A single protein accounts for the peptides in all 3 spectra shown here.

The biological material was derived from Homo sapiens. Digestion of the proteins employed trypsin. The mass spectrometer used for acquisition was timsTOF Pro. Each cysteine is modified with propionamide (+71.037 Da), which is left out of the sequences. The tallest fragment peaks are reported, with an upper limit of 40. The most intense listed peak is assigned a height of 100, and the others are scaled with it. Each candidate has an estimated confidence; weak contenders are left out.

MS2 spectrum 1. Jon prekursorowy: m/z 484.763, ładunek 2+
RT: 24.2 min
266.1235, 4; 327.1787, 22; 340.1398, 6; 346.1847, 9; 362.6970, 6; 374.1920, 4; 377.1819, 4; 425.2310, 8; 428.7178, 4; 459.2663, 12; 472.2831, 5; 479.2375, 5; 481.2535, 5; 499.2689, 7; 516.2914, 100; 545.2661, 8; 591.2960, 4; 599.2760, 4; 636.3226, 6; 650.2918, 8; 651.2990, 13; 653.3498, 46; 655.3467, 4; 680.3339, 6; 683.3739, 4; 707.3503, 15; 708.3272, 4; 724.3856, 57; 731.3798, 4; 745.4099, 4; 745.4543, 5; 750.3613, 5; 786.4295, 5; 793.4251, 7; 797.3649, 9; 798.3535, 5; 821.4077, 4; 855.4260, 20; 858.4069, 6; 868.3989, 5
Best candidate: LMAHGLGNR
Assignment confidence: 99%
Labelled peaks: internal AHG 266.12, y6 2+ 327.18, y3 346.18, y7 2+ 362.70, y4 459.27, y5-NH3 499.27, y5 516.29, y6-NH3 636.32, y6 653.35, y7 724.39, y8 855.43

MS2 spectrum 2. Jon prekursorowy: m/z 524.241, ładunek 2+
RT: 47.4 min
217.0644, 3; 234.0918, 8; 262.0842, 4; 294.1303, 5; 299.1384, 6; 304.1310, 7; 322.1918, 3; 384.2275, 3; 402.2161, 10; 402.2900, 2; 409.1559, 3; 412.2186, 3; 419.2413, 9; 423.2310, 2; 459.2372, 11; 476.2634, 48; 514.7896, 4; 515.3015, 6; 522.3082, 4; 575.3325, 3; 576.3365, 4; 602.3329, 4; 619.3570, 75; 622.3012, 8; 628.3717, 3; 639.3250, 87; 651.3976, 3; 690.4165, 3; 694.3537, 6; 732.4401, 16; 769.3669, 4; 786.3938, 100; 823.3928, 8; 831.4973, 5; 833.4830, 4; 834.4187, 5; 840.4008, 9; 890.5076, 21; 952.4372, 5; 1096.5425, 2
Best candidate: SCFYGPFR
Assignment confidence: 99%
Labelled peaks: a2 234.09, b2 262.08, y2 322.19, y3-NH3 402.22, b3 409.16, y3 419.24, y4-NH3 459.24, y4 476.26, y5-NH3 622.30, y5 639.33, y6-NH3 769.37, y6 786.39

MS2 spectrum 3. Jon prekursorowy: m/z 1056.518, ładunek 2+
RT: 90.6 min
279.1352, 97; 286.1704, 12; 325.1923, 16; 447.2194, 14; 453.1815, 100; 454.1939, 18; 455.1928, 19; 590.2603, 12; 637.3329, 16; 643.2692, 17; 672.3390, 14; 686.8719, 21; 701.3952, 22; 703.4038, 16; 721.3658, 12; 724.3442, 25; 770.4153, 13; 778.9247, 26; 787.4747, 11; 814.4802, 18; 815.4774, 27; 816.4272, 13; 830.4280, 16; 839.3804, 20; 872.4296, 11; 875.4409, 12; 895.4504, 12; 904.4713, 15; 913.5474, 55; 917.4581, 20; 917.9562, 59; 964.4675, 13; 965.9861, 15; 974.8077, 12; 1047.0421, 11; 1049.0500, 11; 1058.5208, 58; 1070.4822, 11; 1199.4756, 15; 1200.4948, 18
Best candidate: KTFPNLLVACDVCLCPY
Assignment confidence: 99%
Labelled peaks: y2 279.14, y3 453.18, b11 2+ 637.33, b12 2+ 686.87, b6 701.40, b7 814.48, b14 2+ 830.43, y6 839.38, b8 913.55, b15 2+ 917.46, b16 2+ 965.99, y9 1199.48

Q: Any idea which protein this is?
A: Delta-aminolevulinic acid dehydratase (ALAD, P13716).

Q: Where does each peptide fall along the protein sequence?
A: KTFPNLLVACDVCLCPY (110-126), LMAHGLGNR (182-190), SCFYGPFR (202-209).

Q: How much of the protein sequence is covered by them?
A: 34 of 330 residues covered (10%).